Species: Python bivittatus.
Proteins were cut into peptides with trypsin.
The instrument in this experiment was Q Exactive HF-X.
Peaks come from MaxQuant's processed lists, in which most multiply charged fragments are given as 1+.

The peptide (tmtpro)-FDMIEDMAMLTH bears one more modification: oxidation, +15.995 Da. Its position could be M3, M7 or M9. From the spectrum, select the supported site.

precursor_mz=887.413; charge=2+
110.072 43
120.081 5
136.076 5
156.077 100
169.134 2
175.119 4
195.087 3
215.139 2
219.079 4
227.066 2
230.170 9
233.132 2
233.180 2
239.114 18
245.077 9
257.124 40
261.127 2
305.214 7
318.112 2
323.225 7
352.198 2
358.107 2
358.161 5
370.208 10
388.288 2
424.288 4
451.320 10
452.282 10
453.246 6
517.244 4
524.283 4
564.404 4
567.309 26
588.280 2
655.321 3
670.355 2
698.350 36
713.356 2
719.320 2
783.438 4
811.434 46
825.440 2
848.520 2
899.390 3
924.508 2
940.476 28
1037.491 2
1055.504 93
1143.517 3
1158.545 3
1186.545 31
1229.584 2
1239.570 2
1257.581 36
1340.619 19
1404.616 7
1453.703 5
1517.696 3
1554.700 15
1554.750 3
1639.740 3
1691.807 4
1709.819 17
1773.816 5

So it is M9: (tmtpro)-FDMIEDMAM(ox)LTH. What is seen for y4 at 517.244, b7 at 1186.545 and b8 at 1257.581 fits M9 and does not fit M7. Compatible with b3 at 698.350, b4 at 811.434 and b6 at 1055.504: M9. Not compatible: M3.

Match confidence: almost certain
Annotation: 110.072 -> imm H, 120.081 -> imm F, 156.077 -> y1, 215.139 -> int(LT), 219.079 -> int(AM(ox)), 227.066 -> int(ED-H2O), 233.132 -> int(M(ox)L-CO), 239.114 -> y2-H2O, 245.077 -> int(ED), 257.124 -> y2, 261.127 -> int(M(ox)L), 305.214 -> cleaved tag, 318.112 -> int(DMA), 352.198 -> y3-H2O, 358.161 -> int(IED), 370.208 -> y3, 424.288 -> a1, 452.282 -> b1, 453.246 -> y4-CH4SO, 517.244 -> y4, 524.283 -> y5-CH4SO, 567.309 -> b2, 588.280 -> y5, 655.321 -> y6-CH4SO, 670.355 -> a3, 698.350 -> b3, 719.320 -> y6, 783.438 -> a4, 811.434 -> b4, 899.390 -> y8-CH4SO, 940.476 -> b5, 1037.491 -> b6-H2O, 1055.504 -> b6, 1143.517 -> y10-CH4SO, 1158.545 -> a7, 1186.545 -> b7, 1229.584 -> a8, 1239.570 -> b8-H2O, 1257.581 -> b8, 1340.619 -> b9-CH4SO, 1404.616 -> b9, 1453.703 -> b10-CH4SO, 1517.696 -> b10, 1554.750 -> b11-CH4SO, 1773.816 -> precursor